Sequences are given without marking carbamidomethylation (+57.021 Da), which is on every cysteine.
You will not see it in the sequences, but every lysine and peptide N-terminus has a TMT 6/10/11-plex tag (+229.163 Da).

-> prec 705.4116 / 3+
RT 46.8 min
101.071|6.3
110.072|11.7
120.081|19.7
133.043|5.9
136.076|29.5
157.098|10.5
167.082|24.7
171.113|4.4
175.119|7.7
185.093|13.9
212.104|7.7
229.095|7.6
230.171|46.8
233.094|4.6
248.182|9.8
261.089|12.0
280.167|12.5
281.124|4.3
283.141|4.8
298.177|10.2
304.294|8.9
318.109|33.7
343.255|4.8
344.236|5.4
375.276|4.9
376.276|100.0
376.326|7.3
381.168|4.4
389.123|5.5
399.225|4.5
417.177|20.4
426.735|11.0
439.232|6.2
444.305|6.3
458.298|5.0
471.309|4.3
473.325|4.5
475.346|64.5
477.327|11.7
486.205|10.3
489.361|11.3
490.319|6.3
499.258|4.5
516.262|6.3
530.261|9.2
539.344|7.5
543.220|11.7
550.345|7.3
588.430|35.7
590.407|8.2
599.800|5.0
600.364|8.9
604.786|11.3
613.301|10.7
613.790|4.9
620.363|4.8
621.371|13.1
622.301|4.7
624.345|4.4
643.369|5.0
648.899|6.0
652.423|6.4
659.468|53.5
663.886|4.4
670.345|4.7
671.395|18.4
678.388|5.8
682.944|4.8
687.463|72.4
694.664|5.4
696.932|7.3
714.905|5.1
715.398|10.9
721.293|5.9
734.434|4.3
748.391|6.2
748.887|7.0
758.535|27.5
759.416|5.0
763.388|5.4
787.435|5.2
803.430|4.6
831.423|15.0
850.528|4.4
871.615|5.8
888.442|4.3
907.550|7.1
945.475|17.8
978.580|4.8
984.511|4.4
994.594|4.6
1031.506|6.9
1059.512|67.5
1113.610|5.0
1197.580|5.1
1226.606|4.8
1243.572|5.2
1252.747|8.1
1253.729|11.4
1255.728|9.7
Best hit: QIEACGGNPSLVALVK [probable, 90%]
Theoretical neutral mass: 2113.1971 Da
Precursor mass error: +7.5 ppm
Matched intensity: 43%
Cleavages seen: 13 of 15
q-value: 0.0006
Protein's organism: Rattus norvegicus
Neutral mass: 2113.213 Da
Order not fixed by the main ion series: Q1-I2, P9-S10
Assigned peaks:
mz,ion
376.276,y1
1059.512,b8
475.346,y2
659.468,y4
230.171,intact tag
588.430,y3
758.535,y5
671.395,b4
945.475,b7
831.423,b5
280.167,internal-PSL-H2O
298.177,internal-PSL
600.364,b3
229.095,internal-GGN
101.071,Q immonium
133.043,C(cam) immonium
871.615,y6
389.123,internal-CGGN
803.430,a5
471.309,b2
888.442,b6

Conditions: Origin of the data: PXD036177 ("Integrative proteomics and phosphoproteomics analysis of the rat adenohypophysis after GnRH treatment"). The biological material was derived from Rattus norvegicus. Recorded for this sample: material: adenohypophysis; multiplexed conditions: negative control and GnRH (gonadorelin) treated. Protein cleavage by trypsin. Fragmentation: HCD; instrument: Q Exactive HF.